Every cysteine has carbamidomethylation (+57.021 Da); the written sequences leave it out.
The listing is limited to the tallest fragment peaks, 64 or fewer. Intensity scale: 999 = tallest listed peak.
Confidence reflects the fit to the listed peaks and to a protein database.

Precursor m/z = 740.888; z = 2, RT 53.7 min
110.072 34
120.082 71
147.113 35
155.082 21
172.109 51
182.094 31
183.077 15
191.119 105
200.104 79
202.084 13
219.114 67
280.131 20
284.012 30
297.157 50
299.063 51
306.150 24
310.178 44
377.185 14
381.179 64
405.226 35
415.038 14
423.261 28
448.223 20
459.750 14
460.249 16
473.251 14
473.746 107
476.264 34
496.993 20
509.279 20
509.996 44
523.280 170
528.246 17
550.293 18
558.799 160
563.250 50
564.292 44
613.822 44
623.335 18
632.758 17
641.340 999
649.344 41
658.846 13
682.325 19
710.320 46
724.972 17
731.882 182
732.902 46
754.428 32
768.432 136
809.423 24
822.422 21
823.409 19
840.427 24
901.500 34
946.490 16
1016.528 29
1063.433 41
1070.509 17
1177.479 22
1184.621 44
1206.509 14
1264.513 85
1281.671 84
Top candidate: QAPPADFIPAHVAF (confidence 99%)
Modified residues: none
Chemical formula: C71H101N17O18
Theoretical neutral mass: 1479.7510 Da
Intensity explained: 62%
Order not fixed by the main ion series: Q1-A2, P4-A5, P9-A10, H11-F14
What each peak is: 473.25 (y4) | 641.34 (y6 +PA) | 754.43 (y7 +I) | 901.50 (y8 +F) | 1016.53 (y9 +D) | 1184.62 (y11 +PA) | 1281.67 (y12 +P) | 200.10 (b2 +QA) | 297.16 (b3 +P) | 840.43 (b8) | 219.11 (y2-18) | 182.09 (b2-18) | 183.08 (b2-17) | 280.13 (b3-17) | 377.19 (b4-17) | 448.22 (b5-17) | 563.25 (b6-17) | 710.32 (b7-17) | 822.42 (b8-18) | 823.41 (b8-17) | 564.29 (b11-18^2) | 613.82 (b12-18^2) | 649.34 (b13-18^2) | 172.11 (a2) | 731.88 (parent-18^2) | 381.18 (internal PPAD) | 405.23 (internal PAHV) | 476.26 (internal PAHVA) | 528.25 (internal PPADF) | 110.07 (imm H) | 120.08 (imm F)

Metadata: In terms of species, the sample is from Homo sapiens. Peptide fragmentation: HCD.